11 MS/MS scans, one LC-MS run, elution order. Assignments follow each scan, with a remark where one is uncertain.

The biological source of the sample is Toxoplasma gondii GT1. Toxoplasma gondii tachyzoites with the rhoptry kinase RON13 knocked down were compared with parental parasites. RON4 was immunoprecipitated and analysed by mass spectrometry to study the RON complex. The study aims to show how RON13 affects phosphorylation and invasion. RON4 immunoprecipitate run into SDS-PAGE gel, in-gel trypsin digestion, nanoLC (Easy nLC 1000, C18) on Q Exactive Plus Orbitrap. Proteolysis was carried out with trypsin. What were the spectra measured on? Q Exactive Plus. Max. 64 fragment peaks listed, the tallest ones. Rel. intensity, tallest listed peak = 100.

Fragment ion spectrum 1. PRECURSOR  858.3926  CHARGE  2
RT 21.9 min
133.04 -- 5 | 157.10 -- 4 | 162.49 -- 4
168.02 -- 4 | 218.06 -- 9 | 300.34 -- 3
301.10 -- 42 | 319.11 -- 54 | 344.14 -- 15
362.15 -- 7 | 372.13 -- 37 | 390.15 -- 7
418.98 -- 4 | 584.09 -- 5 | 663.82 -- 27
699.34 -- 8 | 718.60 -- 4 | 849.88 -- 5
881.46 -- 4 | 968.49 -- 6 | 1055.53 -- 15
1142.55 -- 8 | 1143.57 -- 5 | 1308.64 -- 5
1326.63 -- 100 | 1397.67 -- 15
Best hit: C(+57.02)GTAPSSSSSSSSSSVLK, probable
PTMs: carbamidomethylation on C1 | Formula: C66H114N20O31S | Cleavages seen: 7 of 17
What each peak is: 881.46: y9 | 968.49: y10 +S | 1055.53: y11 +S | 1142.55: y12 +S | 1326.63: y14 +PS | 663.82: y14++ | 1397.67: y15 +A | 699.34: y15++ | 218.06: b2 +C(+57.02)G | 319.11: b3 +T | 390.15: b4 +A | 1308.64: y14-H2O | 301.10: b3-H2O | 372.13: b4-H2O | 133.04: a1 | 362.15: a4 | 849.88: prec-NH3++

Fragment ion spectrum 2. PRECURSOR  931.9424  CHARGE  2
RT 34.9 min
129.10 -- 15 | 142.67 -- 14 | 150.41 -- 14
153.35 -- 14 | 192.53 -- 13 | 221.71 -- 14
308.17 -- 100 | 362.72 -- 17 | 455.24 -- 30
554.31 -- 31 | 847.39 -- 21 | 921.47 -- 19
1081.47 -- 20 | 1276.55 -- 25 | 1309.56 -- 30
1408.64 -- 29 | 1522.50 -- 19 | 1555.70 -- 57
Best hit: VAHFVLDEC(+57.02)DKC(+57.02)LEK, probable
PTMs: carbamidomethylation on C9 and carbamidomethylation on C12 | Formula: C80H127N21O26S2 | Cleavages seen: 4 of 14
What each peak is: 1081.47: y8 | 1309.56: y10 +LD | 1408.64: y11 +V | 1555.70: y12 +F | 308.17: b3 +VAH | 455.24: b4 +F | 554.31: b5 +V | 129.10: y1-H2O

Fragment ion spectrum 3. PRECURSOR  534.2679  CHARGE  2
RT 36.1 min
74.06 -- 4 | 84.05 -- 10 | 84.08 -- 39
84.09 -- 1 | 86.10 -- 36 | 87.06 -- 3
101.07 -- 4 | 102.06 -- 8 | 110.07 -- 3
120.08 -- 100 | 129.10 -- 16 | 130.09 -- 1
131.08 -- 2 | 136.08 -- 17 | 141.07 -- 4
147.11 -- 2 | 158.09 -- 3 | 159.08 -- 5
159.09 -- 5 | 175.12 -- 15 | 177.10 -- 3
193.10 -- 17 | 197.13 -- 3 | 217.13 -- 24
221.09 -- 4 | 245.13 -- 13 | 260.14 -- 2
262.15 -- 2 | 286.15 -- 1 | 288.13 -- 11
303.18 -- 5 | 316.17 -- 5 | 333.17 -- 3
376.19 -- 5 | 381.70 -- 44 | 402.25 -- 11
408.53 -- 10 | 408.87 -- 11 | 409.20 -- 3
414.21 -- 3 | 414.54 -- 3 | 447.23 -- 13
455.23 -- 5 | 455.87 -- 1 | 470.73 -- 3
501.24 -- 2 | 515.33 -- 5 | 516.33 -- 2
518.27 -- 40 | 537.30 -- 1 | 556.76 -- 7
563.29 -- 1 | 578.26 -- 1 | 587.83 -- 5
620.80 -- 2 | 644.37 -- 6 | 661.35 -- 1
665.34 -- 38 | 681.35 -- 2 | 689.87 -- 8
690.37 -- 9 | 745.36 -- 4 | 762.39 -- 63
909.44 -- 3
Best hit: GTFPFAANSR, confident
PTMs: none | Formula: C48H70N14O14 | Cleavages seen: 8 of 9
What each peak is: 175.12: y1 +R | 262.15: y2 +S | 376.19: y3 +N | 447.23: y4 +A | 518.27: y5 +A | 665.34: y6 +F | 333.17: y6++ | 762.39: y7 +P | 381.70: y7++ | 455.23: y8++ +F | 159.08: b2 +GT | 158.09: y1-NH3 | 501.24: y5-NH3 | 745.36: y7-NH3 | 141.07: b2-H2O | 288.13: b3-H2O | 131.08: a2 | 217.13: internal FP-CO | 245.13: internal FP | 316.17: internal PFA | 74.06: Imm-T | 87.06: Imm-N | 120.08: Imm-F

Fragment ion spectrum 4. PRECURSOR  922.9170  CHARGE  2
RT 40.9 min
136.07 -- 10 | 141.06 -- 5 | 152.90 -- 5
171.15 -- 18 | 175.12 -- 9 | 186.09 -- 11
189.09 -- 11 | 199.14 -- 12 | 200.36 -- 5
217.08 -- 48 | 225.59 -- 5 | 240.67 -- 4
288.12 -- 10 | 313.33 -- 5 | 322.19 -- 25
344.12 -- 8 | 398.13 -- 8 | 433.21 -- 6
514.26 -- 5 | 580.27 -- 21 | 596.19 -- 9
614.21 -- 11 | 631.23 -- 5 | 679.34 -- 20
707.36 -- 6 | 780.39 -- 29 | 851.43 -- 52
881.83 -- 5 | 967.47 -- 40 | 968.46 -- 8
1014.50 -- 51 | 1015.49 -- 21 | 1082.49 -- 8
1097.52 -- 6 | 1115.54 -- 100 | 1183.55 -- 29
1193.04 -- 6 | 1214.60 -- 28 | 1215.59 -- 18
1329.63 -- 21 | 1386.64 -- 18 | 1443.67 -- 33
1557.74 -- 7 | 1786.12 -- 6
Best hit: SEANGGDVTYATVEEFR, confident
PTMs: none | Formula: C78H117N21O31 | Cleavages seen: 14 of 16
What each peak is: 175.12: y1 +R | 322.19: y2 +F | 580.27: y4 +EE | 679.34: y5 +V | 780.39: y6 +T | 851.43: y7 +A | 1014.50: y8 +Y | 1115.54: y9 +T | 1214.60: y10 +V | 1329.63: y11 +D | 1386.64: y12 +G | 1443.67: y13 +G | 1557.74: y14 +N | 217.08: b2 +SE | 288.12: b3 +A | 631.23: b7 | 1097.52: y9-H2O | 614.21: b7-NH3 | 189.09: a2 | 186.09: internal AN | 344.12: internal NGGD | 136.07: Imm-Y

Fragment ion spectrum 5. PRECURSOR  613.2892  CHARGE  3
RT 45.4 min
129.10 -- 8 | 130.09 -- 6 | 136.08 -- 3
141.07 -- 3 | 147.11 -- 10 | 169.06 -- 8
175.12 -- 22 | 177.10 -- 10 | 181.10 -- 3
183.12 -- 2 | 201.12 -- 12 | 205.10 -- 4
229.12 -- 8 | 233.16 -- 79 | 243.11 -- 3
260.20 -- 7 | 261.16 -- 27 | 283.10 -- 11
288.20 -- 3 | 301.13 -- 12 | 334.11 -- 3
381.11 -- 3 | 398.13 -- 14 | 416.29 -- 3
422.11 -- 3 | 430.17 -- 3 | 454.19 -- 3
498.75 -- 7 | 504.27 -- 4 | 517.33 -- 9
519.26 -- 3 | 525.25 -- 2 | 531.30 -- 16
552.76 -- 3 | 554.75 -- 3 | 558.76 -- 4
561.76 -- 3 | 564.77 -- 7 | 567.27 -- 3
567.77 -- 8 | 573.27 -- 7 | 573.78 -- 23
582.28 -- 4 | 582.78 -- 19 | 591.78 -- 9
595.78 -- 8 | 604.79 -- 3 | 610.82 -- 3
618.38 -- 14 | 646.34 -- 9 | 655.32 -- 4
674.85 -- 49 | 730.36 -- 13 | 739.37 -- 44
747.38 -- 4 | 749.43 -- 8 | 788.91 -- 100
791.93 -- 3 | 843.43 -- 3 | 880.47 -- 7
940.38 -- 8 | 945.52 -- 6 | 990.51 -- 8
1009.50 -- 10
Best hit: EGNDLYHEMMTTGVIK, confident
PTMs: none | Formula: C78H124N20O27S2 | Cleavages seen: 10 of 15
What each peak is: 147.11: y1 +K | 260.20: y2 +I | 416.29: y4 +GV | 517.33: y5 +T | 618.38: y6 +T | 749.43: y7 +M | 880.47: y8 +M | 1009.50: y9 +E | 573.78: y10++ +H | 655.32: y11++ +Y | 129.10: y1-H2O | 130.09: y1-NH3 | 169.06: b2-H2O | 283.10: b3-H2O | 398.13: b4-H2O | 940.38: b8-H2O | 430.17: internal YHE | 136.08: Imm-Y

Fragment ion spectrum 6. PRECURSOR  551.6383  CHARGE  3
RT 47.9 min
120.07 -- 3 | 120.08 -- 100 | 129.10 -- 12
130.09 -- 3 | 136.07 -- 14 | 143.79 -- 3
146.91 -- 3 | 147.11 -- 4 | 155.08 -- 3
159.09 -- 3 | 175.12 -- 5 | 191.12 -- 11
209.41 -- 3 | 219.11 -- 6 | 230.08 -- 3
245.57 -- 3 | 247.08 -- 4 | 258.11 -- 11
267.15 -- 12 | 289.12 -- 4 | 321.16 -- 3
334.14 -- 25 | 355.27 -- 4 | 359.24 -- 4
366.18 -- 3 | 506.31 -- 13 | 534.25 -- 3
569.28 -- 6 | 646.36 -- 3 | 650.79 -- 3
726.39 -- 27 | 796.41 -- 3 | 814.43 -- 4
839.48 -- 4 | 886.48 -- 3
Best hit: KIIDNETLGYFLAR, probable
PTMs: none | Formula: C76H121N19O22 | Cleavages seen: 6 of 13
What each peak is: 175.12: y1 +R | 359.24: y3 +LA | 506.31: y4 +F | 726.39: y6 +GY | 839.48: y7 +L | 355.27: b3 +KII | 814.43: b7 | 796.41: b7-H2O | 120.08: Imm-F | 136.07: Imm-Y

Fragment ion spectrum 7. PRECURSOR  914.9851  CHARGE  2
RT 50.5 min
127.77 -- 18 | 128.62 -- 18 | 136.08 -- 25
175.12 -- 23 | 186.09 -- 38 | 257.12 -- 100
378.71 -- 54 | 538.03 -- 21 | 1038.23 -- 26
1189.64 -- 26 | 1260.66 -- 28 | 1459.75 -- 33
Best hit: ANAIAQAAETVSAEELLK, probable
PTMs: none | Formula: C78H133N21O29 | Cleavages seen: 5 of 17
What each peak is: 1189.64: y11 | 1260.66: y12 +A | 1459.75: y14 +AQ | 186.09: b2 +AN | 257.12: b3 +A

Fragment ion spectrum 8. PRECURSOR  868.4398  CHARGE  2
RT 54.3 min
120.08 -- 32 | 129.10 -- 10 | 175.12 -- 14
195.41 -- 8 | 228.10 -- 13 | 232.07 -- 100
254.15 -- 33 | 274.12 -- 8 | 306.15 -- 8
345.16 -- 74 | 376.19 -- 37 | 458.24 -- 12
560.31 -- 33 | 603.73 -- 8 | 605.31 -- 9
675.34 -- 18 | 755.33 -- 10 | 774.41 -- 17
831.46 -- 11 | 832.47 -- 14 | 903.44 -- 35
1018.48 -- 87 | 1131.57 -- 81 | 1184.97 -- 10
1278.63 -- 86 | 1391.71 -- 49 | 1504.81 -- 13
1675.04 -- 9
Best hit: AC(+57.02)ILFIDEVDAIGGSR, confident
PTMs: carbamidomethylation on C2 | Formula: C75H122N20O25S | Cleavages seen: 11 of 15
What each peak is: 175.12: y1 +R | 376.19: y4 +GGS | 560.31: y6 +AI | 675.34: y7 +D | 774.41: y8 +V | 903.44: y9 +E | 1018.48: y10 +D | 1131.57: y11 +I | 1278.63: y12 +F | 1391.71: y13 +L | 232.07: b2 +AC(+57.02) | 345.16: b3 +I | 458.24: b4 +L | 605.31: b5 +F | 274.12: internal C(+57.02)I | 120.08: Imm-F

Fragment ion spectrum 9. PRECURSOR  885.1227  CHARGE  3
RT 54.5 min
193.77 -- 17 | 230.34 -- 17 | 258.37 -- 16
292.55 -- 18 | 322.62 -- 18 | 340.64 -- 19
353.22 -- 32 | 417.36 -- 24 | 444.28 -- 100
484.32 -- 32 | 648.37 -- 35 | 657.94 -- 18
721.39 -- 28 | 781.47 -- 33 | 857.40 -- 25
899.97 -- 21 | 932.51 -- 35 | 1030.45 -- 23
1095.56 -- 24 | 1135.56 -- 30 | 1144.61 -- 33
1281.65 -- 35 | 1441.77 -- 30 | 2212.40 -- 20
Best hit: GIVTLVAVSDQSAMGEYGVQGFPTVK, possible
What each peak is: 444.28: y4 | 648.37: y6 +GF | 932.51: y9 +GVQ | 1095.56: y10 +Y | 1281.65: y12 +GE | 484.32: b5 | 353.22: b4-H2O

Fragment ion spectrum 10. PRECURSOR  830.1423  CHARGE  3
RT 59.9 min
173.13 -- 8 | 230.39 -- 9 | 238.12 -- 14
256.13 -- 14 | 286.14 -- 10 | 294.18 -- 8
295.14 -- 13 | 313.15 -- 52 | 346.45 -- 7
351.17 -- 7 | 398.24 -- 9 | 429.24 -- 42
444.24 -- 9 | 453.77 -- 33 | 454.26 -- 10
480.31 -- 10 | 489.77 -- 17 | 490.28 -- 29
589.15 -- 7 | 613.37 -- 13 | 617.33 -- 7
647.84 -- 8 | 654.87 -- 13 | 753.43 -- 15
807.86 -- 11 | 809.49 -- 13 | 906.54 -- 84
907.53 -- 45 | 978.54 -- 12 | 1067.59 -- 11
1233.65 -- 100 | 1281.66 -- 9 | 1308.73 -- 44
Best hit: APVLVAMAATAAIPGTFPPVALPNAK, probable
PTMs: none | Formula: C116H190N28O30S | Cleavages seen: 8 of 25
What each peak is: 429.24: y4 | 613.37: y6 +AL | 809.49: y8 +PV | 906.54: y9 +P | 453.77: y9++ | 1308.73: y13 | 654.87: y13++ | 480.31: b5 | 753.43: b8 +AMA | 1067.59: b12 | 978.54: b11-H2O | 238.12: internal PGT-H2O | 256.13: internal PGT | 294.18: internal PPV

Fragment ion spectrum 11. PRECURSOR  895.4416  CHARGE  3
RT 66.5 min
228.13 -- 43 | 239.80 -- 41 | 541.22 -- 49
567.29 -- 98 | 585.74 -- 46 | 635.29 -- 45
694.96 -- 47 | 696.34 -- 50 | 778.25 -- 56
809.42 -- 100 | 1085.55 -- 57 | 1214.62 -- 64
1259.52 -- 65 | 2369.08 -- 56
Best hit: DPNTDTEIGSSAAIVQYLLETYQR, possible
What each peak is: 567.29: y4 | 696.34: y5 +E | 809.42: y6 +L | 1085.55: y8 +YL | 1259.52: b13 | 228.13: internal VQ